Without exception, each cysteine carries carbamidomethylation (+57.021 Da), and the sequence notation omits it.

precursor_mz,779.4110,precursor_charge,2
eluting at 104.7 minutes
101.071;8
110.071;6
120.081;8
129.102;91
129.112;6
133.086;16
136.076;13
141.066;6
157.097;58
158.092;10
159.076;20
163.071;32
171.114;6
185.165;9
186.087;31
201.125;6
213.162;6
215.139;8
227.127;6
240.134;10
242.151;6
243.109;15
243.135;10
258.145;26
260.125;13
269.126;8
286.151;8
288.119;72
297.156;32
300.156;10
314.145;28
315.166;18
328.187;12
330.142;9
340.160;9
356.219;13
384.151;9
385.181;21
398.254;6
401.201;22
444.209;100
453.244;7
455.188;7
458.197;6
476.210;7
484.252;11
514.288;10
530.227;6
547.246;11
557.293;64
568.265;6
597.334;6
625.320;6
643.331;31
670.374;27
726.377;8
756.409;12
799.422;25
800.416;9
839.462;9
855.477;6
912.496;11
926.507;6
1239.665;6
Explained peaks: 163.071 [y2 +SG], 476.210 [y6], 547.246 [y7 +A], 157.097 [b1 +[Carbamyl]-I], 258.145 [b2 +T], 315.166 [b3 +G], 444.209 [b4 +E], 557.293 [b5 +I], 670.374 [b6 +L], 799.422 [b7 +E], 912.496 [b8 +I], 330.142 [y4-H2O], 458.197 [y6-H2O], 240.134 [b2-H2O], 297.156 [b3-H2O], 129.102 [a1], 141.066 [internal TG-H2O], 158.092 [internal AN-CO], 159.076 [internal TG], 171.114 [internal VA], 185.165 [internal IV-CO], 186.087 [internal AN], 213.162 [internal IV], 215.139 [internal EI-CO], 243.109 [internal GAN], 243.135 [internal EI], 288.119 [internal TGE], 300.156 [internal GEI], 314.145 [internal AGAN], 356.219 [internal EIL], 401.201 [internal TGEI]
Plausible peptides:
1. [Carbamyl]-ITGEILEIVAGANASG [strong]
Modified residues: carbamylation on the N-terminus; Molecular formula: C66H112N18O25; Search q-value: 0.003; Residues whose order the peaks leave open: G11-A14, S15-G16

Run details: Sample organism: Marchantia polymorpha. enzyme=trypsin. The fragmentation method was HCD, and the measurements were made on Q Exactive.